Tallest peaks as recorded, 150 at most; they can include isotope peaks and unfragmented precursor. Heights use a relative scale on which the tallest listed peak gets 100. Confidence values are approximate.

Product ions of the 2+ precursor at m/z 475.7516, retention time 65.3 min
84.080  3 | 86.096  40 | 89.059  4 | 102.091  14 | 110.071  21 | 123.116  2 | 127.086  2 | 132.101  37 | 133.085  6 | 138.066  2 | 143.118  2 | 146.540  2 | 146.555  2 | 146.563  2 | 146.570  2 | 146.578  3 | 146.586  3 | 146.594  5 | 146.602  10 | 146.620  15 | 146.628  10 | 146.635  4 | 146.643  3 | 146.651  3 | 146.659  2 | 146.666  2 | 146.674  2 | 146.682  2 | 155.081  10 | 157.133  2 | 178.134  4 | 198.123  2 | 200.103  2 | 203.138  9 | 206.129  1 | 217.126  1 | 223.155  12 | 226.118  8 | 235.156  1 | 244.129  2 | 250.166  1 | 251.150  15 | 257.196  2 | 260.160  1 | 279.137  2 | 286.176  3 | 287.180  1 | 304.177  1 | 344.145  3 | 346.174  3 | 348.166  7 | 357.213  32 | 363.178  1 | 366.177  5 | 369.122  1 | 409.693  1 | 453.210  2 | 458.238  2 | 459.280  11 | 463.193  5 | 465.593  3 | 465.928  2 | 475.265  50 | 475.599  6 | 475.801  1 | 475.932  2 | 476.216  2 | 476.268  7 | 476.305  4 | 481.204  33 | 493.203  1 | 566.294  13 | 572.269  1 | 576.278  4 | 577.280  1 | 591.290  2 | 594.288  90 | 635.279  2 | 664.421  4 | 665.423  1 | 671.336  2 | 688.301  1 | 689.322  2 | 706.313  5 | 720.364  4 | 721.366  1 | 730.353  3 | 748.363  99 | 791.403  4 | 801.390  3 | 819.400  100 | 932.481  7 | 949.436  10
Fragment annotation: 819.400 = b8, 748.363 = b7, 594.288 = b5, 86.096 = L/I immonium, 132.101 = y1, 481.204 = b4, 357.213 = y4, 110.071 = H immonium, 251.150 = b2, 566.294 = a5, 223.155 = a2, 155.081 = PG internal, 203.138 = y2, 226.118 = PGA internal, 348.166 = b3-H2O, 366.177 = b3, 463.193 = b4-H2O, 576.278 = b5-H2O, 720.364 = a7, 791.403 = a8, 801.390 = b8-H2O, 730.353 = b7-H2O, 346.174 = b6^2+, 344.145 = LDD internal, 127.086 = PG-CO internal, 453.210 = a4, 260.160 = y3, 577.280 = b5-H2O isotope, 721.366 = a7 isotope
Possible sequences:
1. HLDDLPGAL (prob. 99%)
Chemical formula: C42H67N11O14
Mass error: +1.8 ppm
Explained intensity: 68%
Backbone bonds with an ion: 7 of 8
From protein: Hemoglobin subunit alpha (HBA, P01966)
Location: 73-81
Taxon: Bos taurus
Precursor neutral mass: 949.489 Da
Order not fixed by the main ion series: H1-L2

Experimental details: The biological material was derived from Homo sapiens. Sample details: run type: fraction series; strain: SK-N-MC expressing HLA-A*02:01; material: cells; health: Ewing sarcoma; treatment: untreated; extract: HLA class I peptides (bb7.2 immunoprecipitation); fraction: 1. Enzyme: none (no digestion step). MS used: Orbitrap Fusion.